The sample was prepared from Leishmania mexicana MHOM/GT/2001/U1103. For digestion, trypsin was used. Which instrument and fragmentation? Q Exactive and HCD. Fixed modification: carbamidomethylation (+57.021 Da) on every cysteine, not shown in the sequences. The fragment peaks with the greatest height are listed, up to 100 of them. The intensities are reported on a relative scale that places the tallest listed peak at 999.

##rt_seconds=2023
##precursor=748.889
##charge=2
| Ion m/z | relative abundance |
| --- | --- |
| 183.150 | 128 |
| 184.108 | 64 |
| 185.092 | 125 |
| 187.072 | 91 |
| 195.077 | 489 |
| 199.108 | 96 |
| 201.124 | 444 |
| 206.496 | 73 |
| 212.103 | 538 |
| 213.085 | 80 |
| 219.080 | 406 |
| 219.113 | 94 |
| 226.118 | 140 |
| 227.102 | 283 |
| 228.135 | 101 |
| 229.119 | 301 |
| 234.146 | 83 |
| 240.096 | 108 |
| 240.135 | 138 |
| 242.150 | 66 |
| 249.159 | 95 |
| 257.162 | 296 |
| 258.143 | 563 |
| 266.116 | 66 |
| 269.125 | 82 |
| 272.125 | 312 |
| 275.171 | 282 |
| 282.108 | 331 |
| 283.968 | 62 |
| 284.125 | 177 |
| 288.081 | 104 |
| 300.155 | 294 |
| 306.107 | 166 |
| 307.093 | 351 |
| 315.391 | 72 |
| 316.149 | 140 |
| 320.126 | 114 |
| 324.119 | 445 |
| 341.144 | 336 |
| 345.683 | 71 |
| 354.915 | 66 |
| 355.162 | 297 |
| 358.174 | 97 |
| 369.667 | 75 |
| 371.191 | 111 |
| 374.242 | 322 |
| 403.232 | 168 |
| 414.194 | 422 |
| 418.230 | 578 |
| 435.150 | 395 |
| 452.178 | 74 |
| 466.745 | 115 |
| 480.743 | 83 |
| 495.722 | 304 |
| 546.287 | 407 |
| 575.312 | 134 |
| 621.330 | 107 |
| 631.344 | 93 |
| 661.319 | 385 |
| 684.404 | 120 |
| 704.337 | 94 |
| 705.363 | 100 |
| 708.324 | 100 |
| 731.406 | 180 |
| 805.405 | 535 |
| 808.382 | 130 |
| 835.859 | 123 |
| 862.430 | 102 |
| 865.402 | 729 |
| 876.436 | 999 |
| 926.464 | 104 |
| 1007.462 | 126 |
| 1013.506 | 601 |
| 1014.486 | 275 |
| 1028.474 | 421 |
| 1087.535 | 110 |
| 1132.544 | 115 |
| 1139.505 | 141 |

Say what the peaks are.
y(3) +VER: 403.232
y(5) +LD: 631.344
y(7) +SS: 805.405
y(8) +A: 876.436
y(9) +H: 1013.506
b(2) +VE: 229.119
b(3) +A: 300.155
b(4) +A: 371.191
b(6) +LH: 621.330
a(2): 201.124
internal EAA: 272.125
internal SLD: 316.149

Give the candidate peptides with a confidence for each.
VEAALHASSLDVER
P(correct): 99%

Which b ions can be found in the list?
b2, b3, b4 and b6.

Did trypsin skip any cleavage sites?
No, none.